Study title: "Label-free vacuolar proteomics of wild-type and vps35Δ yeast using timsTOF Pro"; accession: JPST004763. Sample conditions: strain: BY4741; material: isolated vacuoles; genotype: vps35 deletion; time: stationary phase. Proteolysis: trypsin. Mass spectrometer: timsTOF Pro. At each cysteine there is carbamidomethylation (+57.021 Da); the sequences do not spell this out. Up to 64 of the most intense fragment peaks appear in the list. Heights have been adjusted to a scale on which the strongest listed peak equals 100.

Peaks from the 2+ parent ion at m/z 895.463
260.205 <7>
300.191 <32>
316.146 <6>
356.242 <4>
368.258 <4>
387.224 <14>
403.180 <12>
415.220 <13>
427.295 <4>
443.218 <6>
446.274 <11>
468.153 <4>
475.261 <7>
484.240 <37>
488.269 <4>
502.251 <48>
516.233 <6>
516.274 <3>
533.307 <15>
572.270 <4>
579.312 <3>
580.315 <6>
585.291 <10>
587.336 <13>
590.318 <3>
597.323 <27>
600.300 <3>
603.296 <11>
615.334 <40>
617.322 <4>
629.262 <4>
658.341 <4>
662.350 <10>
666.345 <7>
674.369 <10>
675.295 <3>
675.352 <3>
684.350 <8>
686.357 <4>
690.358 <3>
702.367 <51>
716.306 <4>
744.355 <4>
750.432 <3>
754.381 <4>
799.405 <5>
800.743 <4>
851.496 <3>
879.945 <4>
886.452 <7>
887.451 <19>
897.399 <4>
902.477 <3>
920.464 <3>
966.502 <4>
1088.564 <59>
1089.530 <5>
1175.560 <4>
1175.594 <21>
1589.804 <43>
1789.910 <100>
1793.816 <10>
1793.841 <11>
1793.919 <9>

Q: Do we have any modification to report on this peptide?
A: No, nothing to report.

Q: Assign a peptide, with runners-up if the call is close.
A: SLVSDLSPSELESWLK (99%)

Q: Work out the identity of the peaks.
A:
m/z 446.274: y3
m/z 533.307: y4
m/z 662.350: y5
m/z 1088.564: y9
m/z 1175.594: y10
m/z 1589.804: y14
m/z 300.191: b3
m/z 387.224: b4
m/z 502.251: b5
m/z 615.334: b6
m/z 702.367: b7
m/z 886.452: b9
m/z 887.451: y7-NH3
m/z 484.240: b5-H2O
m/z 597.323: b6-H2O
m/z 684.350: b7-H2O
m/z 587.336: a6
m/z 674.369: a7
m/z 1789.910: prec
m/z 403.180: internal SDLS
m/z 415.220: internal LVSD

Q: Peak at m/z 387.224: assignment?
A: The ion b4 accounts for m/z 387.224: the first 4 residues (SLVS), charge 1+.

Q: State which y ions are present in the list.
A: y3, y4, y5, y9, y10 and y14.

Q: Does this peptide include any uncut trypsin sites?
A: Count: 0.

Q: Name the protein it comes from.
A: Manganese resistance protein MNR2 (MNR2, P35724), residues 146 to 161.